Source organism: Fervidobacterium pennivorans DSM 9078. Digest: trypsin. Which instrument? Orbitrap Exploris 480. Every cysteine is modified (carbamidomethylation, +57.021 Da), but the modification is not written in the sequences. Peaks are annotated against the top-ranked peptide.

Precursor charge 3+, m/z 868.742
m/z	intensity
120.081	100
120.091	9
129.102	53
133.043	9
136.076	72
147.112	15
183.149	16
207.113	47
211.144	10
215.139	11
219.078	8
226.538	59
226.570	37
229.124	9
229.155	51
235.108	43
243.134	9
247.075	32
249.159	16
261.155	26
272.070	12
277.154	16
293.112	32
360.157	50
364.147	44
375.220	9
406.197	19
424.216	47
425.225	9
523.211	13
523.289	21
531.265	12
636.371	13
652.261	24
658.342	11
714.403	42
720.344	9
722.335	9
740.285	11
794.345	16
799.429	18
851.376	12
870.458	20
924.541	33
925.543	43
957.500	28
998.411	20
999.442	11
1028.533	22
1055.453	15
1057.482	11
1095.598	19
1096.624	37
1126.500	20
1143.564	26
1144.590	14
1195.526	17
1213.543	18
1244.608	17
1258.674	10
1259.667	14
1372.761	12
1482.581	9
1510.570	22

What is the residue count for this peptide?
23 amino acid residues.

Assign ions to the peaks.
| m/z | ion |
|---|---|
| 147.11 | y1+ |
| 261.16 | y2+ |
| 424.22 | y3+ |
| 523.29 | y4+ |
| 636.37 | y5+ |
| 799.43 | y6+ |
| 870.46 | y7+ |
| 957.50 | y8+ |
| 1028.53 | y9+ |
| 1143.56 | y10+ |
| 1244.61 | y11+ |
| 794.35 | b6+ |
| 851.38 | b7+ |
| 1055.45 | b9+ |
| 1126.50 | b10+ |
| 1213.54 | b11+ |
| 129.10 | y1-H2O+ |
| 531.27 | b4-NH3+ |
| 1195.53 | b11-H2O+ |
| 722.34 | b13-H2O++ |
| 120.08 | F immonium |
| 136.08 | Y immonium |

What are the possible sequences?
* KYQQMDGFGASFTDASAYLVYNK [99%]
Apparently also in the isolation window: AYELYGNPLPEIVEK (2+), giving b2+ 235.11, b3+ 364.15, y3+ 375.22, y6+ 714.40, y8+ 924.54, y10+ 1095.60